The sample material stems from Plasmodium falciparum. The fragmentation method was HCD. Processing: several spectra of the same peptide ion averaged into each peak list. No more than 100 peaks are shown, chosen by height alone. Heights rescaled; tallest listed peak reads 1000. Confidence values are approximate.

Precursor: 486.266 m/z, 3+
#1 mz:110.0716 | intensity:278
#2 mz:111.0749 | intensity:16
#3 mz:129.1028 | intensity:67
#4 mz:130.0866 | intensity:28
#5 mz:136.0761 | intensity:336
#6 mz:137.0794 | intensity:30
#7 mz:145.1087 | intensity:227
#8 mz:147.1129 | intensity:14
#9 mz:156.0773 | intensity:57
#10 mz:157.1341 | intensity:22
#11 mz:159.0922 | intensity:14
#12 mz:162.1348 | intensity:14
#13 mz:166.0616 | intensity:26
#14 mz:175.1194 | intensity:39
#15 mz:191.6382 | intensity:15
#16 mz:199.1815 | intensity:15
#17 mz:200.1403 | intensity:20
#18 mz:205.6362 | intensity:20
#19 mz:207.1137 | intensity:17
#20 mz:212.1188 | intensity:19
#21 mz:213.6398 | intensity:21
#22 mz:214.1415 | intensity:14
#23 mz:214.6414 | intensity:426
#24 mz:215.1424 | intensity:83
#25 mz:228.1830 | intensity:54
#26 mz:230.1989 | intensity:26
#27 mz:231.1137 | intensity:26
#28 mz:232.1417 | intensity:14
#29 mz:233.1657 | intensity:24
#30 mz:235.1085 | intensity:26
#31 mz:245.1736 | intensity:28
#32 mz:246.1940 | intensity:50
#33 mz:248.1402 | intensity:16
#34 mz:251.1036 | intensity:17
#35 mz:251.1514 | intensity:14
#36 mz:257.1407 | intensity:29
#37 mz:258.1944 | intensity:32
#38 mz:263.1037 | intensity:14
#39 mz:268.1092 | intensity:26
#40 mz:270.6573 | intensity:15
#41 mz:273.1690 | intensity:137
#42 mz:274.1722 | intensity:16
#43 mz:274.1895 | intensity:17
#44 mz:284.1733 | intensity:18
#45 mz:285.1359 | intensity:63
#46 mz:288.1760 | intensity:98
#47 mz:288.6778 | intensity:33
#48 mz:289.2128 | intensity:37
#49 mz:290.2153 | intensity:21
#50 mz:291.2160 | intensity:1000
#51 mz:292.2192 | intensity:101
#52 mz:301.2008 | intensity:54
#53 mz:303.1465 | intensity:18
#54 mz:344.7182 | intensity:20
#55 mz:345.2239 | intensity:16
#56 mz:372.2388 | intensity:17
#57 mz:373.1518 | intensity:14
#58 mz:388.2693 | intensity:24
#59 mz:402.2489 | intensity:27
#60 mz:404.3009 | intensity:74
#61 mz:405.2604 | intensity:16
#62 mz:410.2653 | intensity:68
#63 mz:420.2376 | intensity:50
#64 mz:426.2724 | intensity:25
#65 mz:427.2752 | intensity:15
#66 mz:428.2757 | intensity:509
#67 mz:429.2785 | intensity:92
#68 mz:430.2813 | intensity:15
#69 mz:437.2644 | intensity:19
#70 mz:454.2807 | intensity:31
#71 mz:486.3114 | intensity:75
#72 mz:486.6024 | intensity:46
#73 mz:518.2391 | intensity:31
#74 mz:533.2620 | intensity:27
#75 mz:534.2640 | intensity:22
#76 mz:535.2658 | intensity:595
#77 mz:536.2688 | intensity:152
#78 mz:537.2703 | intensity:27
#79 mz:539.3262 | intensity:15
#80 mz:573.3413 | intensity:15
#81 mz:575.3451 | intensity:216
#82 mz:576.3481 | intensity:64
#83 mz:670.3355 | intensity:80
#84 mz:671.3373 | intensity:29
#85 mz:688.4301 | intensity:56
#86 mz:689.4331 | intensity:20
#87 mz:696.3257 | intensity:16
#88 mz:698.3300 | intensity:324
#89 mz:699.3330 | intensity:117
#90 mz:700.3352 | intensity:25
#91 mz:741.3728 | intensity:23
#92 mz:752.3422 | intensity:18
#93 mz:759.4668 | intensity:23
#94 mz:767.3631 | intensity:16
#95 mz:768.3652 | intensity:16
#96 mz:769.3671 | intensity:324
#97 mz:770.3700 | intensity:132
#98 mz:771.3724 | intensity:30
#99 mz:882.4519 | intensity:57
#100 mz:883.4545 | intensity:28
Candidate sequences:
1. [+144.1021]-QFDYALFHK[+144.1021] - high
Modified residues: an iTRAQ 4-plex tag on the N-terminus and an iTRAQ 4-plex tag on K9
Chemical formula: C65[13C]6H101N15[15N]2O16
Calculated mass: 1455.7754 Da
Matched intensity: 82%
Bond coverage: 8 of 8
Peak identities: 110.0716 [imm(H)], 111.0749 [imm(H) 13C], 136.0761 [imm(Y)], 137.0794 [imm(Y) 13C], 145.1087 [whole tag], 207.1137 [internal YA-CO], 214.6414 [y2++], 215.1424 [y2++ 13C], 235.1085 [internal YA], 245.1736 [a1+], 257.1407 [internal FH-CO], 263.1037 [internal FD], 273.1690 [b1+], 274.1722 [b1+ 13C], 274.1895 [y1-NH3+], 285.1359 [internal FH], 288.1760 [y3++], 288.6778 [y3++ 13C], 291.2160 [y1+], 292.2192 [y1+ 13C], 344.7182 [y4++], 345.2239 [y4++ 13C], 410.2653 [y2-H2O+], 420.2376 [b2+], 428.2757 [y2+], 429.2785 [y2+ 13C], 430.2813 [y2+ 13C2], 518.2391 [b3-NH3+], 535.2658 [b3+], 536.2688 [b3+ 13C], 537.2703 [b3+ 13C2], 575.3451 [y3+], 576.3481 [y3+ 13C], 670.3355 [a4+], 671.3373 [a4+ 13C], 688.4301 [y4+], 689.4331 [y4+ 13C], 698.3300 [b4+], 699.3330 [b4+ 13C], 700.3352 [b4+ 13C2], 741.3728 [a5+], 752.3422 [b5-NH3+], 759.4668 [y5+], 769.3671 [b5+], 770.3700 [b5+ 13C], 771.3724 [b5+ 13C2], 882.4519 [b6+], 883.4545 [b6+ 13C]